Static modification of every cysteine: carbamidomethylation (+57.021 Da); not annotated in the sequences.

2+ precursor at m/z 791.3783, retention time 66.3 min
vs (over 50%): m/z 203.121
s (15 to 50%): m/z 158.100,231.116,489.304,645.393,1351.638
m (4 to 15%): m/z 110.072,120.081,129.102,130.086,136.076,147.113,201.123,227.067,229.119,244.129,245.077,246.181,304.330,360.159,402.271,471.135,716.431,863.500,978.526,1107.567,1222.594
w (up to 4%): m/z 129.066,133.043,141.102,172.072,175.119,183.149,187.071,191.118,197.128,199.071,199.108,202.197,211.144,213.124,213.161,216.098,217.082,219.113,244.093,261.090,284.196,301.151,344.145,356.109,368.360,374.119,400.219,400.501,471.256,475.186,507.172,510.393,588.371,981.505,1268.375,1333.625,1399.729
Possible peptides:
1. MVEDEDFAGVSGVVK (99%)
Modified residues: none
Molecular formula: C68H108N16O25S
Explained intensity: 80%
Bonds covered: 12 of 14
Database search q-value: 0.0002
Precursor neutral mass: 1580.742 Da
Order not shown by the fragments: M1-V2, G12-V13
Annotated peaks: immonium F 120.081; int AG 129.066; y1-H2O 129.102; y1-NH3 130.086; y1 147.113; int FA-CO 191.118; int VE-CO 201.123; a2 203.121; int ED-CO 217.082; int FA 219.113; int ED-H2O 227.067; int VE 229.119; b2 231.116; int GVS 244.129; int ED 245.077; y2 246.181; int GVSG 301.151; int VED 344.145; int EDE-H2O 356.109; b3 360.159; int EDE 374.119; y4 402.271; b4 475.186; y5 489.304; int DEDF 507.172; y6 588.371; y7 645.393; y8 716.431; y9 863.500; y10 978.526; y11 1107.567; y12 1222.594; y13-H2O 1333.625; y13 1351.638

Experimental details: Protease for the digest: trypsin. For these measurements the instrument was Q Exactive.